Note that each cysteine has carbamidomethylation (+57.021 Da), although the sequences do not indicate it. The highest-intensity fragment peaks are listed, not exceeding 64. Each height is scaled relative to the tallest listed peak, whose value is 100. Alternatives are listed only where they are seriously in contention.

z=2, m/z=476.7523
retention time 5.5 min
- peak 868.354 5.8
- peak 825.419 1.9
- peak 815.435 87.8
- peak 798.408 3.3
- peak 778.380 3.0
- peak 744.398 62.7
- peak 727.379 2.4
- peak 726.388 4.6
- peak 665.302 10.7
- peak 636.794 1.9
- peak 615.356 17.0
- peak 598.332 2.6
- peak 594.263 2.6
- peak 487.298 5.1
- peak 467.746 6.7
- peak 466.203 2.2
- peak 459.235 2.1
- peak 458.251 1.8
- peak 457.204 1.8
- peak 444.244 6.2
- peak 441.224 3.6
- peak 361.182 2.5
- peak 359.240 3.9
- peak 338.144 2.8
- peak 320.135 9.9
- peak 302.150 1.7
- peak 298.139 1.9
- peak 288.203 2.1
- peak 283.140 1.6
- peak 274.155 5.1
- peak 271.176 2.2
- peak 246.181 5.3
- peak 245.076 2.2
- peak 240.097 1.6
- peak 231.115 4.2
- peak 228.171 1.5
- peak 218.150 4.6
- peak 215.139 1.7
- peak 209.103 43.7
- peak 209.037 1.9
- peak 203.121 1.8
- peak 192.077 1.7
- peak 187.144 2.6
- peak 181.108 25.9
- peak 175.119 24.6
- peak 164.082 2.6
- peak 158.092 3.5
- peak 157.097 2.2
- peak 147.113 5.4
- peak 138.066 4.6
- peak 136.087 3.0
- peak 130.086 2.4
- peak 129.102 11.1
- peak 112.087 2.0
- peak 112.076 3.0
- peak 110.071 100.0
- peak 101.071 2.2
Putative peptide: HAEQQALR (99%)
Mods: none
Molecular formula: C39H65N15O13
Precursor error: +1.5 ppm
Explained intensity: 81%
Backbone bonds with an ion: 7 of 7
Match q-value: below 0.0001
Source protein: Histone-arginine methyltransferase CARM1 (CARM1, Q86X55)
Protein positions: 50-57
Fragment assignments: {"imm(Q)": 101.071, "imm(H)": 110.071, "imm(R-NH3)": 112.087, "y1-NH3": 158.092, "y1": 175.119, "a2": 181.108, "b2": 209.103, "y2-NH3": 271.176, "y2": 288.203, "b3-H2O": 320.135, "b3": 338.144, "y3": 359.240, "int. AEQQ": 457.204, "b4": 466.203, "prec-H2O^2": 467.746, "y4": 487.298, "b5": 594.263, "y5-NH3": 598.332, "y5": 615.356, "b6": 665.302, "y6-H2O": 726.388, "y6-NH3": 727.379, "y6": 744.398, "b7": 778.380, "y7-NH3": 798.408, "y7": 815.435}

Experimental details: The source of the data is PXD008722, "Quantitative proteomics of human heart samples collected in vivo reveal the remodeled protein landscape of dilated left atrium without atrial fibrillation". Sampled organism(s): Homo sapiens. The protease used was trypsin. These are HCD spectra acquired on Q Exactive.